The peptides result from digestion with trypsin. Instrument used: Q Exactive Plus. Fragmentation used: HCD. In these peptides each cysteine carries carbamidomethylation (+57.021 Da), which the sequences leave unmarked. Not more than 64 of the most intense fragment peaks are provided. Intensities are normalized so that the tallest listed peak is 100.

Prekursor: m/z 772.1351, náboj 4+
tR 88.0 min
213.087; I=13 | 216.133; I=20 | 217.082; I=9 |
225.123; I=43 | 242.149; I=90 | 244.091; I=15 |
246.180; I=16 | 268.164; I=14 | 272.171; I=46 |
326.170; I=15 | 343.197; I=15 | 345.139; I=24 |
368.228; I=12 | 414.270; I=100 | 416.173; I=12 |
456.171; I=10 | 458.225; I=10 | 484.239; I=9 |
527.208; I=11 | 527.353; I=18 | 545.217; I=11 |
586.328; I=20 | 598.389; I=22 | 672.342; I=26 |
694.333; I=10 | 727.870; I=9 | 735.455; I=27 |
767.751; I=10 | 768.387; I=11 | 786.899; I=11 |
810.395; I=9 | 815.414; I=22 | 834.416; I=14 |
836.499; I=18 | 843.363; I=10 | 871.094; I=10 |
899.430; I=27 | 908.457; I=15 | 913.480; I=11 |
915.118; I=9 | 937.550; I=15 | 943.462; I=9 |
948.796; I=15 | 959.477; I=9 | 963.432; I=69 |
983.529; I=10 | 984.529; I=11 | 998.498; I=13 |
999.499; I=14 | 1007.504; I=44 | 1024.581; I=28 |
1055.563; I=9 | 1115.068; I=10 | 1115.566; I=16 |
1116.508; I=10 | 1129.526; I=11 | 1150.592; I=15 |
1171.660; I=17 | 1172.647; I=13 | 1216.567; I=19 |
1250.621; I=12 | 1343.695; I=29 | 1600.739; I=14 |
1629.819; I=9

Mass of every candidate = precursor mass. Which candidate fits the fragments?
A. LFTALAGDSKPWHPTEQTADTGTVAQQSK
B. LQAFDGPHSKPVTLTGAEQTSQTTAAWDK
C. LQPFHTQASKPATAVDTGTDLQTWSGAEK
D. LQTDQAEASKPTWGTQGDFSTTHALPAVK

Answer D: LQTDQAEASKPTWGTQGDFSTTHALPAVK. In terms of matched b and y ions, the counts are 0 for A, 2 for B, 2 for C and 27 for D.

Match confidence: 99%
Peak assignments:
414.270: y4
242.149: b2
1007.504: y19 2+
225.123: b2-NH3
1343.695: y13
1024.581: y10
735.455: y7
672.342: y13 2+
345.139: internal QTD
598.389: y6
815.414: y16 2+
586.328: y11 2+
216.133: internal SK
836.499: y8
527.353: y5
1171.660: y11
1115.566: y21 2+ 13C
246.180: y2
937.550: y9
908.457: y17 2+
343.197: b3
244.091: internal DQ
1150.592: y22 2+
948.796: y27 3+
326.170: b3-NH3
268.164: internal PAV
998.498: y19-H2O 2+
1250.621: y24 2+
368.228: y7 2+
786.899: y15 2+
1116.508: b21-H2O 2+
458.225: b4
1115.068: y21 2+
727.870: y14-NH3 2+
810.395: y23 3+
217.082: internal TD
915.118: y26 3+
1629.819: y16